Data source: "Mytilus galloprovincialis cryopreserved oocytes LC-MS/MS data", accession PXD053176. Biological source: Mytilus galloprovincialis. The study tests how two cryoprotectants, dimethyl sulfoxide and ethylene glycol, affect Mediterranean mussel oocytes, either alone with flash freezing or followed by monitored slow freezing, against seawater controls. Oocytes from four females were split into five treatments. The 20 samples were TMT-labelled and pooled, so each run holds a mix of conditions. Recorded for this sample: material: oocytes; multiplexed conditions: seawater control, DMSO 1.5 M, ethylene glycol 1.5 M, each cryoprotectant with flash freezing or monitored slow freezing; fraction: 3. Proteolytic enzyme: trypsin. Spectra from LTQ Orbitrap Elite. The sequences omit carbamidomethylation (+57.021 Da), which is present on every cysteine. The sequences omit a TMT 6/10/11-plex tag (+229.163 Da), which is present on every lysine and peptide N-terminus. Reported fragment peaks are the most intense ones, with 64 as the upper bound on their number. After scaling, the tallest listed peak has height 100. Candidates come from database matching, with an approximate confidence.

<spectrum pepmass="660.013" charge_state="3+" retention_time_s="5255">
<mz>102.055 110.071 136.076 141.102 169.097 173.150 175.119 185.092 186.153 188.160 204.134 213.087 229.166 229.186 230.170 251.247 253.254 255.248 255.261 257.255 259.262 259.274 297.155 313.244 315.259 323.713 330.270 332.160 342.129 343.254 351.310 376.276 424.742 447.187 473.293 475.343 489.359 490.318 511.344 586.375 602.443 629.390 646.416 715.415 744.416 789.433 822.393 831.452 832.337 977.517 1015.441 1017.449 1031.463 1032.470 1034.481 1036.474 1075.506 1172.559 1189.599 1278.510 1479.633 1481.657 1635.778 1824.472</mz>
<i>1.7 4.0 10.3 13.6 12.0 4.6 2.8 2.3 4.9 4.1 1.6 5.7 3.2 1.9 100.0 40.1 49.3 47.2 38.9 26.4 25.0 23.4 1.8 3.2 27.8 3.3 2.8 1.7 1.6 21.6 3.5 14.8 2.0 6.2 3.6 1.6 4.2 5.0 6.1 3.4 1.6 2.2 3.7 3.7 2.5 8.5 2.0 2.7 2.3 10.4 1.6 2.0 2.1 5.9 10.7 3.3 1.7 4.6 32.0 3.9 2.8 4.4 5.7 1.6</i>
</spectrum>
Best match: IPAYDPDESDRNK
Posterior probability: 0.99
Modified residues: only the fixed ones; Molecular formula: C80[13C]8H138N20[15N]2O29; Theoretical neutral mass: 1977.0209 Da; Cleavages seen: 8 of 12; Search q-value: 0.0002; Source protein: Cadherin EGF LAG seven-pass G-type receptor 1 (MGAL_10B058960, A0A8B6F1B6); Location: 1137-1149; Protein's organism: Mytilus galloprovincialis; Precursor neutral mass: 1977.017 Da
Peak annotations: 102.055: immonium E, 136.076: immonium Y, 230.170: whole tag, 315.259: a1, 323.713: y3++, 332.160: internal PAY, 342.129: internal PDE, 343.254: b1, 376.276: y1, 424.742: y5++, 447.187: internal PAYD, 473.293: y2-NH3, 490.318: y2, 511.344: b3, 629.390: y3-NH3, 646.416: y3, 744.416: y4-NH3, 789.433: b5, 831.452: y5-NH3, 977.517: y6, 1189.599: y8, 1635.778: y12